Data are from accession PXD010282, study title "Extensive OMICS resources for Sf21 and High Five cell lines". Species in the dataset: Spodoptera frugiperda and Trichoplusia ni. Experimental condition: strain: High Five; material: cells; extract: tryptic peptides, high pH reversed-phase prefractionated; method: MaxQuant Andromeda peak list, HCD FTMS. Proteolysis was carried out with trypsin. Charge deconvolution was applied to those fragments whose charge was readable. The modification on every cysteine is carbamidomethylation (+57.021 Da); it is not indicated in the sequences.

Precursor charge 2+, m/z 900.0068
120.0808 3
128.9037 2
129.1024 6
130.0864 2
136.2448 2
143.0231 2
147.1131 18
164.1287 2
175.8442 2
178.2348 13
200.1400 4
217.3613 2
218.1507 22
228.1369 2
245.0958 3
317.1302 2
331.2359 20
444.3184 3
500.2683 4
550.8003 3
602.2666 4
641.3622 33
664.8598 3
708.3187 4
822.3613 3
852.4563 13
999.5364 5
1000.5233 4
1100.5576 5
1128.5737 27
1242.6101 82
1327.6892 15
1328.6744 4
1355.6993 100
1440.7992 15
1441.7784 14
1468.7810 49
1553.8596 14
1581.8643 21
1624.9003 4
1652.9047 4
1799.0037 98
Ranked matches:
* IRELEPNFENLIIAK 99%
Modified residues: none | Chemical formula: C82H135N21O24 | Calculated mass: 1797.9989 Da | Precursor mass error: +0.1 ppm | Share of listed intensity explained: 81% | Cleavages seen: 9 of 14 | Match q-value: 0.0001 | Source protein: Stimulator of interferon genes protein-like isoform X1 (LOC113503863, A0A7E5WLZ6) | Protein's organism: Trichoplusia ni | Observed mass: 1797.999 Da | Stretches of unproven order: I1-E5, P6-N7
Labelled peaks:
| m/z | ion |
|---|---|
| 147.1131 | y1 |
| 218.1507 | y2 |
| 331.2359 | y3 |
| 444.3184 | y4 |
| 641.3622 | b5 |
| 852.4563 | b7 |
| 999.5364 | b8 |
| 500.2683 | b8^2 |
| 1128.5737 | b9 |
| 1242.6101 | b10 |
| 1355.6993 | b11 |
| 1468.7810 | b12 |
| 1581.8643 | b13 |
| 1652.9047 | b14 |
| 129.1024 | y1-H2O |
| 130.0864 | y1-NH3 |
| 200.1400 | y2-H2O |
| 1624.9003 | a14 |
| 1799.0037 | prec |
| 228.1369 | internal NL |
| 120.0808 | F immonium |